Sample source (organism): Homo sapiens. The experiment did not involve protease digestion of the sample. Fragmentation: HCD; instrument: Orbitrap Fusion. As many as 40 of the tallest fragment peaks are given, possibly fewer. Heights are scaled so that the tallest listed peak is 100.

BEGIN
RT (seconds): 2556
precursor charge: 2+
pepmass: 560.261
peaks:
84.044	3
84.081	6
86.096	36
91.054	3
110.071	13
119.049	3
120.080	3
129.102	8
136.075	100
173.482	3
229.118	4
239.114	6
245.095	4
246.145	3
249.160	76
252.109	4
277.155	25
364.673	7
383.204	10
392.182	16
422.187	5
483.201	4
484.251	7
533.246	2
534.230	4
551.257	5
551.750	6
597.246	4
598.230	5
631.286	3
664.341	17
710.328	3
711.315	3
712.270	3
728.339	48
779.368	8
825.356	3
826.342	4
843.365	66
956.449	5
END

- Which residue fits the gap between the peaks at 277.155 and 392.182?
  The observed gap, 115.027, agrees with the residue mass of aspartate (D), 115.027.

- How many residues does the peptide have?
  9 residues in total.

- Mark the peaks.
    246.145 y2 +NL
  383.204 y3 +H
  484.251 y4 +T
  631.286 y5 +M[Oxidation]
  728.339 y6 +P
  364.673 y6^2+
  843.365 y7 +D
  422.187 y7^2+
  956.449 y8 +I
  277.155 b2 +YI
  392.182 b3 +D
  229.118 y2-NH3
  664.341 y6-CH4SO
  710.328 y6-H2O
  711.315 y6-NH3
  779.368 y7-CH4SO
  825.356 y7-H2O
  826.342 y7-NH3
  249.160 a2
  551.257 precursor-H2O^2+
  551.750 precursor-NH3^2+
  239.114 int(TH)
  245.095 int(PM[Oxidation])
  252.109 int(HN)
  483.201 int(PM[Oxidation]TH)
  597.246 int(PM[Oxidation]THN)
  86.096 L/I immonium
  110.071 H immonium
  136.075 Y immonium

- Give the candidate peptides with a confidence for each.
  YIDPM[Oxidation]THNL (confidence 99%)

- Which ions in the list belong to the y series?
  y2, y3, y4, y5, y6, y7 and y8.

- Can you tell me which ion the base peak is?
  At m/z 136.075 the ion is Y immonium, which denotes the immonium ion of tyrosine.

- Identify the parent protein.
  DnaJ homolog subfamily C member 28 (DNAJC28, Q9NX36), residues 235 to 243.